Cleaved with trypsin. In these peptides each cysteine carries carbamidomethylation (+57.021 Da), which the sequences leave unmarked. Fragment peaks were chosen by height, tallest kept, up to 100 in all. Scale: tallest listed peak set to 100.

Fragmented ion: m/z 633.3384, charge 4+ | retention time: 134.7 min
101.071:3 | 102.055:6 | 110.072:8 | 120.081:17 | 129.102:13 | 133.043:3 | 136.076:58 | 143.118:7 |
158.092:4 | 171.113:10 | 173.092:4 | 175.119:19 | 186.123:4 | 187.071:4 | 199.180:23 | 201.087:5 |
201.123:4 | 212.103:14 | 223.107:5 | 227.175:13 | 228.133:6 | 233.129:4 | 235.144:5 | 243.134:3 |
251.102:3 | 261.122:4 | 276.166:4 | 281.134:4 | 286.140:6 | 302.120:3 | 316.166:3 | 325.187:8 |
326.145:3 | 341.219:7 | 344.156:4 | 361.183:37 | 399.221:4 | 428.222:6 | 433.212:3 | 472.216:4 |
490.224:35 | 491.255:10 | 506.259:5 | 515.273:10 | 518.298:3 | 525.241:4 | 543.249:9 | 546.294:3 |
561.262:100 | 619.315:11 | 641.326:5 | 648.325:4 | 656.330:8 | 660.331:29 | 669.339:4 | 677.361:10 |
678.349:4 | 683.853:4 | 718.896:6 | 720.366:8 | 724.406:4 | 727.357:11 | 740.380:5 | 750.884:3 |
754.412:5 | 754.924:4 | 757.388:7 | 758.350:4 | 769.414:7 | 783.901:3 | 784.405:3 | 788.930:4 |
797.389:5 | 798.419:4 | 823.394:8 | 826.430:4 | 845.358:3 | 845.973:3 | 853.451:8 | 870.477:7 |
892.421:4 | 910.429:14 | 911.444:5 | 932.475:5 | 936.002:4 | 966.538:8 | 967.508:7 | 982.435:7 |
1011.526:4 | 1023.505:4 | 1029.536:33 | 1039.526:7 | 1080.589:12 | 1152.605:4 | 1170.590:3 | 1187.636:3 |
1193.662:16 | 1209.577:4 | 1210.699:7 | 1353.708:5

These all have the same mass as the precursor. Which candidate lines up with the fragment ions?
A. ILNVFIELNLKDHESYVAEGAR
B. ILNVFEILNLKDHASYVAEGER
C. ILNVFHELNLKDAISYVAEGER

ILNVFHELNLKDAISYVAEGER, listed as C.

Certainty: 99%
Fragment ions:
561.262: y5+
136.076: Imm-Y
361.183: y3+
490.224: y4+
660.331: y6+
199.180: a2+
175.119: y1+
120.081: Imm-F
1193.662: b10+
910.429: y8+
227.175: b2+
1080.589: b9+
543.249: y5-H2O+
853.451: b7+
110.072: Imm-H
823.394: y7+
966.538: b8+
341.219: b3+
102.055: Imm-E
228.133: int LN
718.896: b12++
201.087: int AE
754.412: b13++
223.107: int SY-CO
173.092: int AE-CO
344.156: y3-NH3+
669.339: y12++
472.216: y4-H2O+
1209.577: y11+
892.421: y8-H2O+
187.071: int DA
936.002: b16++
1023.505: y9+
201.123: int IS
724.406: b6+
158.092: y1-NH3+
281.134: y5++
845.973: b15-NH3++
243.134: int EL
251.102: int SY
Further peaks fit a co-eluting peptide: LGLDFPNLPYLIDGSHK (3+), giving b2+ 171.113, b4+ 399.221, y4+ 428.222, b5+ 546.294, b7+ 757.388, y7+ 769.414, b8+ 870.477, y9+ 1029.536, y12+ 1353.708